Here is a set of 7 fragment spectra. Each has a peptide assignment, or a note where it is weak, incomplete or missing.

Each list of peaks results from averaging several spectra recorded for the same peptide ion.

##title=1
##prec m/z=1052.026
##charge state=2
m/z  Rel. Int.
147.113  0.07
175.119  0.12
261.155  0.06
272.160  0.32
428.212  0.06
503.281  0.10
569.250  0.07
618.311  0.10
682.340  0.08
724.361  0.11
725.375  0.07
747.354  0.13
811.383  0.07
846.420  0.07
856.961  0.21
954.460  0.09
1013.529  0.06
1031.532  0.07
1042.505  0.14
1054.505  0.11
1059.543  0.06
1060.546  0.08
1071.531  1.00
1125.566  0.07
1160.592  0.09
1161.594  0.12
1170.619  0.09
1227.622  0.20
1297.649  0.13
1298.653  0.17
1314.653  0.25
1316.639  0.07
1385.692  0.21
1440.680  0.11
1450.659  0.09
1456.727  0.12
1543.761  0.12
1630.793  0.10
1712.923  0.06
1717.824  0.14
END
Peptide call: TGLLSSSAASGVPQ[Deamidated]VEN[Deamidated]LENK
Confidence: 0.90
Fragment matches:
y1 147.113
y2 261.155
b3 272.160
y4 503.281
y5 618.311
y6 747.354
y7 846.420
b12-H2O 1013.529
b12 1031.532
y9-H2O 1054.505
y14-NH3 1440.680

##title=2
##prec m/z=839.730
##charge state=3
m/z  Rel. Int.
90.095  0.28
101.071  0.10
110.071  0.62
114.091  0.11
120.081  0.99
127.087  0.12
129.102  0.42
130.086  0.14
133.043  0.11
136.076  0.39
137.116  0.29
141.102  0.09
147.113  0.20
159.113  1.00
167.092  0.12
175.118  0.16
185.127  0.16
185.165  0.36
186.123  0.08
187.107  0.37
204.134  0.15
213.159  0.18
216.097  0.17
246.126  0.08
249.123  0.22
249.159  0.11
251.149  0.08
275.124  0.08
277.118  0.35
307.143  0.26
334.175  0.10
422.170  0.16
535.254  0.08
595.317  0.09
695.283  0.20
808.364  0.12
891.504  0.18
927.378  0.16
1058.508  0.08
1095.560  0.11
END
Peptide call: SVFELTQQHHHDHLIC[Carbamidomethyl]LDCGK
Confidence: 0.99
Fragment matches:
immonium Q 101.071
immonium H 110.071
immonium F 120.081
y1-H2O 129.102
y1-NH3 130.086
immonium C(cam) 133.043
y1 147.113
a2 159.113
y2-H2O 186.123
b2 187.107
y2 204.134
internal FE-CO 249.123
internal HL 251.149
internal HH 275.124
internal FE 277.118
y3 307.143
b3 334.175
y4 422.170
y5 535.254
y6 695.283
y7 808.364
y9 1058.508

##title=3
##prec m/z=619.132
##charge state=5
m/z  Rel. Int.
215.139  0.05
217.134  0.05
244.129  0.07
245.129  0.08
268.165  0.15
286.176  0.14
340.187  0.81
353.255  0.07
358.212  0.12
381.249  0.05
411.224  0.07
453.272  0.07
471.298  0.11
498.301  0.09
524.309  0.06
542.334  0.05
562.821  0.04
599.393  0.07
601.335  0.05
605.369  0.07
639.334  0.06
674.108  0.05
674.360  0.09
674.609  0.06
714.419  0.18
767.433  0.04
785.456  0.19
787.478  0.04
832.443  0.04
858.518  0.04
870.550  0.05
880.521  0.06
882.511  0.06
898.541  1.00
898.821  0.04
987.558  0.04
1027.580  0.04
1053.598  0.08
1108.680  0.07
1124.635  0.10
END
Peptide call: TGKPITPEAEN[Deamidated]AADWVLNSLADLPQAIKK
Confidence: 0.40
Alternatives: TGKPITPEAENAADWVLN[Deamidated]SLADLPQAIKK, probability 0.20; TQLQDAVPMTLGQEFRAFSILLKEEVK, probability 0.10
Fragment matches, taking the likeliest candidate: none made

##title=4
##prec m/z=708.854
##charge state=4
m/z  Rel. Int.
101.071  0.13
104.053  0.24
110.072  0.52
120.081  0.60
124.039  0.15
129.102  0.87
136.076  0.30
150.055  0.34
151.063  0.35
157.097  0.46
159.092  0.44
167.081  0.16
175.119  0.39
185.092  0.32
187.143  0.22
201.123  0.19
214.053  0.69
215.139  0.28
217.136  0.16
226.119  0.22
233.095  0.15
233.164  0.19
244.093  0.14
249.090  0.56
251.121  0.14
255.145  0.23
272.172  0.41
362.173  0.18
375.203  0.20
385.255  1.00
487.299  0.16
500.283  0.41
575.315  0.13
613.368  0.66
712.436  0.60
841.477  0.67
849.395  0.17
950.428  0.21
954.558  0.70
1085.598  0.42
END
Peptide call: TM[Oxidation]LFN[Deamidated]IHTLDWDDKMLEVLDIPR
Confidence: 0.98
Fragment matches:
immonium M 104.053
immonium H 110.072
immonium F 120.081
immonium W 159.092
y1 175.119
b2-CH4SO 185.092
internal TL-CO 187.143
internal TL 215.139
b2 249.090
y2-NH3 255.145
y2 272.172
b3 362.173
y3 385.255
y4 500.283
y5 613.368
y6 712.436
y7 841.477
y8 954.558
y9 1085.598

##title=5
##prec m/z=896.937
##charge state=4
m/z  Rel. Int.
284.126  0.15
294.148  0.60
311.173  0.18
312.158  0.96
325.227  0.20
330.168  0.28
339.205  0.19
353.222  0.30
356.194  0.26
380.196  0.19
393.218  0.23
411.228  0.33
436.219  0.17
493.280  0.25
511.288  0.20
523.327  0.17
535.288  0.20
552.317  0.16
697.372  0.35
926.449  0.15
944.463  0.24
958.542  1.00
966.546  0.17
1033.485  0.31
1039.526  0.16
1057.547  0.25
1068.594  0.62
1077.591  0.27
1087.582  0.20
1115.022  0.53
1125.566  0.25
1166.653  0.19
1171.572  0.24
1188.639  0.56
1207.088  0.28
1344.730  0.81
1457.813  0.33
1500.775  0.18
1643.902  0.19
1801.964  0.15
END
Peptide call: TLATELADELLAIYN[Deamidated]AN[Deamidated]YQSEYRVEHEDIAK
Confidence: 0.60
Fragment matches:
b9-H2O 926.449
b9 944.463
b10-H2O 1039.526
b10 1057.547

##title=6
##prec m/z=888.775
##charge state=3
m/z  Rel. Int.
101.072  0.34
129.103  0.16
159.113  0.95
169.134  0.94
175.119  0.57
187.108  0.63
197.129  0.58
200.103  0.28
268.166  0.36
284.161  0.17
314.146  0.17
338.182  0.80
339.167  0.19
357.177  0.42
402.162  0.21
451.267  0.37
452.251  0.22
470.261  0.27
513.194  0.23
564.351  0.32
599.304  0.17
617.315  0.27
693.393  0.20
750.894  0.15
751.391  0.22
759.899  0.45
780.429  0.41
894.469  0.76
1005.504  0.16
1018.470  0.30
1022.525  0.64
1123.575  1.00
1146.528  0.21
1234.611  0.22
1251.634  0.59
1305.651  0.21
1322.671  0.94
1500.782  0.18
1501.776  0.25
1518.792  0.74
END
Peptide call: SVSTLESENAQPVAQTQNSELIYR
Confidence: 0.99
Fragment matches:
immonium Q 101.072
a2 159.113
internal PV-CO 169.134
y1 175.119
b2 187.108
internal PV 197.129
internal AQ 200.103
internal PVA 268.166
internal NAQ 314.146
y2 338.182
b4-H2O 357.177
internal SENA 402.162
y3 451.267
b5-H2O 470.261
y4 564.351
b6-H2O 599.304
b6 617.315
y5 693.393
y13-H2O++ 750.894
y13-NH3++ 751.391
y13++ 759.899
y6 780.429
y7 894.469
y8-NH3 1005.504
b10 1018.470
y8 1022.525
y9 1123.575
b11 1146.528
y10-NH3 1234.611
y10 1251.634
y11-NH3 1305.651
y11 1322.671
y13-H2O 1500.782
y13-NH3 1501.776
y13 1518.792

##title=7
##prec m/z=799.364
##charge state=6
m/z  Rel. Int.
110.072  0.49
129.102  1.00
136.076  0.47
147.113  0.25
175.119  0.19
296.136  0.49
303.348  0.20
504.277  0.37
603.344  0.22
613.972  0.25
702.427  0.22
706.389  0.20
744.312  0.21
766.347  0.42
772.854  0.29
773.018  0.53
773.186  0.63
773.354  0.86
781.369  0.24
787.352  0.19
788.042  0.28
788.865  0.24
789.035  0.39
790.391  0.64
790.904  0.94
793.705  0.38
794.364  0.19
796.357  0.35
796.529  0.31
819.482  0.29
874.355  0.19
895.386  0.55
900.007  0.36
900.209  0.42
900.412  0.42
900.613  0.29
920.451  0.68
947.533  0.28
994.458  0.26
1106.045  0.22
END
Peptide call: TGHWDNYKDAM[Oxidation]FTTSSEN[Deamidated]REYC[Carbamidomethyl]IKPMNC[Carbamidomethyl]PGHVQIFNQGLK
Confidence: 0.45
Alternatives: TGHWDN[Deamidated]YKDAM[Oxidation]FTTSSENREYC[Carbamidomethyl]IKPMNC[Carbamidomethyl]PGHVQIFNQGLK, probability 0.10
These differ only in where the modification sits.
Fragment matches, taking the likeliest candidate:
immonium H 110.072
y1-H2O 129.102
immonium Y 136.076
y1 147.113
b3 296.136
y16+++ 613.972
y6 706.389
y38^6 773.018
y38^6 13C 773.186
y38^6 13C2 773.354
precursor-H2O^6 796.357
precursor-NH3^6 796.529
b7 874.355
y16++ 920.451
y8 947.533

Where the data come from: The sample analysed here came from Escherichia coli. How were the ions fragmented? By HCD.